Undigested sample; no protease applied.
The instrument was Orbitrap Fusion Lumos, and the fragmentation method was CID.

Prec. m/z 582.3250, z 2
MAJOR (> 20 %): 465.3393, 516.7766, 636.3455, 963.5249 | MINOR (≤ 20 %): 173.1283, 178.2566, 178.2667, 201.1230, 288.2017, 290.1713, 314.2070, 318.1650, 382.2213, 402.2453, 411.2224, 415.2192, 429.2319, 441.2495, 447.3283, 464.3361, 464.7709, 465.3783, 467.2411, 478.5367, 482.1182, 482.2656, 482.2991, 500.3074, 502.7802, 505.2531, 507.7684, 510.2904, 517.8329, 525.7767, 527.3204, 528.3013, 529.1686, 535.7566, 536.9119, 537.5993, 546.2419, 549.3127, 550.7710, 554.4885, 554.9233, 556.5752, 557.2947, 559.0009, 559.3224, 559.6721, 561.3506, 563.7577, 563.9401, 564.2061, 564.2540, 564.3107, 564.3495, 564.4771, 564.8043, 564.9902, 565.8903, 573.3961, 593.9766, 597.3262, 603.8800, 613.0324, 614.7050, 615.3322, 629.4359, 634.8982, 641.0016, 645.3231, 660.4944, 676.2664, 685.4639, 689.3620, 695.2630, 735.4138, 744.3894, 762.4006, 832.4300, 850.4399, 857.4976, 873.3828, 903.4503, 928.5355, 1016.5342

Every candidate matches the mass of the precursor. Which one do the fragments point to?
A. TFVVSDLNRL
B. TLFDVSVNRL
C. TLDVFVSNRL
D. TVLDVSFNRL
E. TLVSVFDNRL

Answer: D (TVLDVSFNRL).

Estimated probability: 0.99
Annotated peaks: 636.35 (y5), 516.78 (b9++), 963.52 (y8), 850.44 (y7), 528.30 (b5), 549.31 (y4), 510.29 (b5-H2O), 482.27 (y8++), 735.41 (y6), 402.25 (y3), 201.12 (b2), 173.13 (a2), 507.77 (b9-H2O++), 615.33 (b6), 429.23 (b4), 832.43 (y7-H2O), 500.31 (a5), 762.40 (b7), 597.33 (b6-H2O), 314.21 (b3), 411.22 (b4-H2O), 415.22 (int LDVS), 288.20 (y2), 744.39 (b7-H2O), 505.25 (int SFNR)